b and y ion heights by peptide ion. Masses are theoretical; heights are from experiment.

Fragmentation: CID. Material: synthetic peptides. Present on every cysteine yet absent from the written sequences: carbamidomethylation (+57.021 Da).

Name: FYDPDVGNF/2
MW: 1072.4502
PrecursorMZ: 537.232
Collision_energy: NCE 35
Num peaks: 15
166.086 36 y1+
280.129 6 y2+
311.139 4 b2+
337.151 49 y3+
426.166 27 b3+
436.219 18 y4+
523.219 18 b4+
551.246 2 y5+
638.246 15 b5+
648.299 25 y6+
737.314 100 b6+
763.326 5 y7+
794.336 10 b7+
908.378 53 b8+
926.389 1 y8+

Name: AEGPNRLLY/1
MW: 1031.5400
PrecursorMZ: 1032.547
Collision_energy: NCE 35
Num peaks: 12
295.165 1 y2+
355.161 1 b4+
408.249 3 y3+
469.204 1 b5+
564.350 2 y4+
625.305 6 b6+
678.393 1 y5+
738.389 3 b7+
775.446 2 y6+
832.468 100 y7+
851.473 9 b8+
961.510 1 y8+

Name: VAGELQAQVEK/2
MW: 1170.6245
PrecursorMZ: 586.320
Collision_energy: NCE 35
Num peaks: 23
171.113 5 b2+
228.134 6 b3+
276.155 17 y2+
351.693 1 y6++
357.177 25 b4+
375.224 29 y3+
408.235 8 y7++
470.261 27 b5+
472.756 1 y8++
501.267 40 y9++
503.282 34 y4+
536.785 34 y10++
574.320 64 y5+
598.320 18 b6+
669.357 19 b7+
702.378 83 y6+
797.415 21 b8+
815.462 85 y7+
896.484 25 b9+
944.505 9 y8+
1001.526 100 y9+
1025.526 29 b10+
1072.563 8 y10+

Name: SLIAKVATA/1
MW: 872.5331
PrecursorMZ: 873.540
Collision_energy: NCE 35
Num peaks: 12
262.140 1 y3+
314.207 6 b3+
361.208 1 y4+
385.245 14 b4+
489.303 7 y5+
513.340 12 b5+
560.340 8 y6+
612.408 72 b6+
673.424 3 y7+
683.445 64 b7+
784.493 100 b8+
786.508 1 y8+

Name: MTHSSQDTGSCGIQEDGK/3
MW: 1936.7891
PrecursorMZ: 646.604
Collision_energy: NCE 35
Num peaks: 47
204.134 8 y2+
233.095 1 b2+
288.635 2 y5++
319.161 34 y3+
336.642 4 b6++
345.177 7 y6++
370.154 2 b3+
394.156 4 b7++
444.679 26 b8++
448.204 41 y4+
453.703 26 y8++
457.186 3 b4+
473.190 9 b9++
497.219 19 y9++
516.706 34 b10++
525.730 31 y10++
544.218 7 b5+
576.253 100 y11++
576.262 100 y5+
596.721 48 b11++
625.232 37 b12++
633.767 5 y12++
681.774 51 b13++
689.346 19 y6+
697.796 1 y13++
741.312 3 y14++
745.804 33 b14++
746.368 91 y7+
784.828 3 y15++
787.304 16 b7+
810.325 56 b15++
853.358 3 y16++
867.838 23 b16++
888.352 19 b8+
896.349 17 b17++
903.882 5 y17++
906.399 32 y8+
945.373 13 b9+
993.431 11 y9+
1032.405 17 b10+
1050.452 16 y10+
1151.500 1 y11+
1192.436 1 b11+
1249.457 2 b12+
1266.527 1 y12+
1362.541 1 b13+
1490.600 1 b14+

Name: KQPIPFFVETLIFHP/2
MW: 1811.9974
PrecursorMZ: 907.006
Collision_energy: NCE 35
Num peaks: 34
257.161 2 b2+
354.214 2 b3+
400.198 8 y3+
467.298 7 b4+
478.266 2 y8++
479.281 4 b8++
513.282 9 y4+
551.800 1 y9++
564.350 3 b5+
594.327 5 b10++
625.334 6 y10++
626.366 3 y5+
673.861 12 y11++
707.411 11 b12++
711.419 9 b6+
727.414 14 y6+
730.403 6 y12++
780.945 6 b13++
849.474 100 b14++
856.456 23 y7+
858.487 24 b7+
955.525 6 y8+
957.556 4 b8+
1086.598 2 b9+
1102.593 13 y9+
1187.646 5 b10+
1249.662 4 y10+
1300.730 8 b11+
1346.714 54 y11+
1413.814 9 b12+
1459.798 2 y12+
1556.851 48 y13+
1560.882 17 b13+
1684.910 1 y14+

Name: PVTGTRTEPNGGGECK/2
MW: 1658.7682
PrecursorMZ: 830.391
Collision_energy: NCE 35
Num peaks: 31
298.176 3 b3+
307.143 11 y2+
355.198 1 b4+
436.186 2 y3+
493.208 8 y4+
550.229 13 y5+
584.291 1 b12++
607.250 9 y6+
612.346 9 b6+
612.802 9 b13++
677.323 16 b14++
681.807 18 y13++
713.394 11 b7+
721.293 7 y7+
732.331 67 y14++
757.339 19 b15++
781.865 29 y15++
818.346 85 y8+
842.437 100 b8+
939.489 5 b9+
947.389 10 y9+
1048.436 9 y10+
1053.532 24 b10+
1110.554 12 b11+
1167.575 9 b12+
1204.537 1 y11+
1224.597 11 b13+
1353.639 68 b14+
1362.607 3 y13+
1463.654 19 y14+
1513.670 2 b15+

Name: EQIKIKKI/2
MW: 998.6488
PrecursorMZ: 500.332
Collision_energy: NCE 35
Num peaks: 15
250.147 1 b4++
251.192 1 y4++
258.108 12 b2+
260.197 31 y2+
315.239 1 y5++
371.193 7 b3+
371.781 4 y6++
388.292 17 y3+
434.784 100 b7++
435.810 9 y7++
612.372 15 b5+
629.471 18 y5+
740.466 17 b6+
742.555 20 y6+
868.561 5 b7+